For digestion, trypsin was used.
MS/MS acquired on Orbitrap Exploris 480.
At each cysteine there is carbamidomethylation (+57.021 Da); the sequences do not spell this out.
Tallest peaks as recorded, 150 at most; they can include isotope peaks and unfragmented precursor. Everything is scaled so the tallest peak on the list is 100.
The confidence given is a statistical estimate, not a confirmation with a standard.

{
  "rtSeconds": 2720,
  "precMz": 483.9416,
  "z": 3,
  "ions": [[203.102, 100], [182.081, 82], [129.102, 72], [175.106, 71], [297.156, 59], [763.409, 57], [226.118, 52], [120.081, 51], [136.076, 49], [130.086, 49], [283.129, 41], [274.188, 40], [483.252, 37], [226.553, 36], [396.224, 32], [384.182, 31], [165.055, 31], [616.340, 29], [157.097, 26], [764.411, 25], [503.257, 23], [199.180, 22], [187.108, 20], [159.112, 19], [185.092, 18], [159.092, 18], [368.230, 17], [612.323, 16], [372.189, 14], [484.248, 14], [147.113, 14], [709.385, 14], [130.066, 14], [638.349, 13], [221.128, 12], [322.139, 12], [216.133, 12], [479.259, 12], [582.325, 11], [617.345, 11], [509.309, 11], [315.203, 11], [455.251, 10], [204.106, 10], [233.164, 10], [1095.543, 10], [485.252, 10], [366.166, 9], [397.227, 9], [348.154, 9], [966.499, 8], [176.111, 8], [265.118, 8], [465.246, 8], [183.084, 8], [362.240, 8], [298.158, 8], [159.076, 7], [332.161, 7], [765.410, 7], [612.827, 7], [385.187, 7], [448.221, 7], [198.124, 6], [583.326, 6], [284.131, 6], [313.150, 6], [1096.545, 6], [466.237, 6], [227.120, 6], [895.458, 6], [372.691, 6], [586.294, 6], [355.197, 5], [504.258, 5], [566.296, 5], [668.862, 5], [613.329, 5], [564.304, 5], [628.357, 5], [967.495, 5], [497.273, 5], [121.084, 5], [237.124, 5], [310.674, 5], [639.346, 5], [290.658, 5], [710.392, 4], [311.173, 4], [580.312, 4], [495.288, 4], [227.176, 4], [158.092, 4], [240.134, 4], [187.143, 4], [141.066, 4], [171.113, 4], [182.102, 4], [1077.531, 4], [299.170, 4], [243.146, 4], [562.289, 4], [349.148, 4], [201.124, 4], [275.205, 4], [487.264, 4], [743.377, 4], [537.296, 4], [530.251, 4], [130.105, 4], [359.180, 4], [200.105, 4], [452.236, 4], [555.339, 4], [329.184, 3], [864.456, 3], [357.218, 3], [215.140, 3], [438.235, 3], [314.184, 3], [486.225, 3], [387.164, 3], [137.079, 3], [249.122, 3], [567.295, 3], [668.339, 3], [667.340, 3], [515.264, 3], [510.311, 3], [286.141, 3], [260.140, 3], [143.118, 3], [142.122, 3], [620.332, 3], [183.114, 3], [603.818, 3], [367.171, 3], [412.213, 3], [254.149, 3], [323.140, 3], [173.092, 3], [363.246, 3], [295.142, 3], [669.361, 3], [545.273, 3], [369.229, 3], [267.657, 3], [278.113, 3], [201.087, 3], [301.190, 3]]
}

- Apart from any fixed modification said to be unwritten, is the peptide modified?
  Negative.

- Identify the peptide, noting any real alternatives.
  1. IIKEAWAEFSKK - 99%

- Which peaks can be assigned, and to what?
  - y1 +K, 147.11
- y2 +K, 275.21
- y3 +S, 362.24
- y4 +F, 509.31
- y5 +E, 638.35
- y6 +A, 709.39
- y6^2, 355.20
- y7 +W, 895.46
- y8 +A, 966.50
- y9 +E, 1095.54
- y10^2 +K, 612.32
- y11^2 +I, 668.86
- b2 +II, 227.18
- b5 +KEA, 555.34
- y1-18, 129.10
- y1-17, 130.09
- y5-18, 620.33
- y5-18^2, 310.67
- y9-18, 1077.53
- y10-17^2, 603.82
- a2, 199.18
- imm F, 120.08
- imm W, 159.09
- imm F iso1, 121.08
- y1-18 iso1, 130.11
- y3 iso1, 363.25
- y4 iso1, 510.31
- y10^2 iso1, 612.83
- y10^2 iso2, 613.33
- y11^2 iso1, 669.36
- y6 iso1, 710.39
- y8 iso1, 967.50
- y9 iso1, 1096.55

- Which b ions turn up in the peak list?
  b2 and b5.

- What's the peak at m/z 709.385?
  mz=709.385; ion=y6; description=the last 6 residues (AEFSKK), charge 1+